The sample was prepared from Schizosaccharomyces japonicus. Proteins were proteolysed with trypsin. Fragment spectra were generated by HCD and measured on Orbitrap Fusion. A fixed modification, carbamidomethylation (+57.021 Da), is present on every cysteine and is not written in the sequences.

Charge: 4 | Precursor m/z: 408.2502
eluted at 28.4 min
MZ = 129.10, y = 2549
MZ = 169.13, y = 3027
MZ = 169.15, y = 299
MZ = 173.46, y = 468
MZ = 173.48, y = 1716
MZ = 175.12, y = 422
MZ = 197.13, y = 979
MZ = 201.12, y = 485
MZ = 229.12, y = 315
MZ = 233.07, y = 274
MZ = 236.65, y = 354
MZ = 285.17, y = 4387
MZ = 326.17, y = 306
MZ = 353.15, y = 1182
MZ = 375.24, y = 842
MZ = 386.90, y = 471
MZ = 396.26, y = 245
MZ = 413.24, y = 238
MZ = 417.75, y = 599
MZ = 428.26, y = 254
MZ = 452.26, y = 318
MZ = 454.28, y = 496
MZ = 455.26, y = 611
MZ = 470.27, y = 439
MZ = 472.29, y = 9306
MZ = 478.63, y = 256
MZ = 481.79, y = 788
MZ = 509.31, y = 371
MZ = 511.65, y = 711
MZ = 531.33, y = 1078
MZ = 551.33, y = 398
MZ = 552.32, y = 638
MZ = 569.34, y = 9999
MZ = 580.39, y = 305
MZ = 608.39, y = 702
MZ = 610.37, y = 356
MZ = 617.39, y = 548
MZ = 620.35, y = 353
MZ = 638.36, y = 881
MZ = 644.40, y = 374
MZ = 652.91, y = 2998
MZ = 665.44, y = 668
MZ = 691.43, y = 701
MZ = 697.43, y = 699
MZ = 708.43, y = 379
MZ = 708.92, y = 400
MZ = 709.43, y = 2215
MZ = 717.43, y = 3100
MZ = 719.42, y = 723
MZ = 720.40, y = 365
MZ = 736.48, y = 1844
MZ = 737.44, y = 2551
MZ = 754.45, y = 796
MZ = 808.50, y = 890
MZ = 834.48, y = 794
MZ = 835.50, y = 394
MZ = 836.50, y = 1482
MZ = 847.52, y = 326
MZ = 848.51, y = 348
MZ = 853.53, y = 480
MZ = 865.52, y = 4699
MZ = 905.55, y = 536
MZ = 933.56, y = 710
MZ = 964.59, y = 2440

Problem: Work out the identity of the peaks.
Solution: 169.13 a2; 175.12 y1; 197.13 b2; 201.12 TV internal; 229.12 VE internal; 236.65 y4^2+; 285.17 y5^2+; 326.17 b3; 375.24 y3; 386.90 b11^3+; 396.26 PAVK internal; 413.24 VEAL internal; 417.75 b8^2+; 454.28 y4-H2O; 455.26 y4-NH3; 470.27 EALR internal; 472.29 y4; 478.63 y13^3+; 511.65 y14^3+; 531.33 b10^2+; 551.33 y5-H2O; 552.32 y5-NH3; 569.34 y5; 608.39 y11-H2O^2+; 617.39 y11^2+; 644.40 y12-NH3^2+; 652.91 y12^2+; 697.43 y6; 708.43 y13-H2O^2+; 708.92 y13-NH3^2+; 717.43 y13^2+; 834.48 b8; 905.55 a9; 933.56 b9; 964.59 y9

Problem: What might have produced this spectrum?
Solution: PVEALRPAVKPPTVR
Match confidence: very strong, 99%